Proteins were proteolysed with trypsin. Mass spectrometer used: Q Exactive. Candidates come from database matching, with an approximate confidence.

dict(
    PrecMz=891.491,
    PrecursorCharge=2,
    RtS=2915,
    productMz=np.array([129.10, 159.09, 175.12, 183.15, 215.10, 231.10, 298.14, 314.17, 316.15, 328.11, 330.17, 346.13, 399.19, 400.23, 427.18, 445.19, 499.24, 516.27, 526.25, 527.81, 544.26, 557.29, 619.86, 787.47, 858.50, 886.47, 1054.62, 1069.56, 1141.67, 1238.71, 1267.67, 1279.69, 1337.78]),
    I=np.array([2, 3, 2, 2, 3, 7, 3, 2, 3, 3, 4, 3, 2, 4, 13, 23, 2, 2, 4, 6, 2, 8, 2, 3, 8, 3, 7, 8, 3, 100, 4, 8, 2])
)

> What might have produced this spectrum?
VDTEVPSPVAGTVLEIR
How sure: 90%

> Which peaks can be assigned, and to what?
1238.71: y(12); 445.19: b(4); 427.18: b(4)-H2O; 858.50: y(8); 1054.62: y(10); 231.10: internal TE; 527.81: y(10) 2+; 526.25: b(5)-H2O; 330.17: internal TEV; 316.15: b(3); 328.11: internal DTE-H2O; 1141.67: y(11); 346.13: internal DTE; 215.10: b(2); 298.14: b(3)-H2O; 787.47: y(7); 516.27: a(5); 1337.78: y(13); 619.86: y(12) 2+; 175.12: y(1); 544.26: b(5)

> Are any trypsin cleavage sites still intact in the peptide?
None.

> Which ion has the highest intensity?
m/z 1238.71 is due to y(12), that is, the last 12 residues (PSPVAGTVLEIR), charge 1+.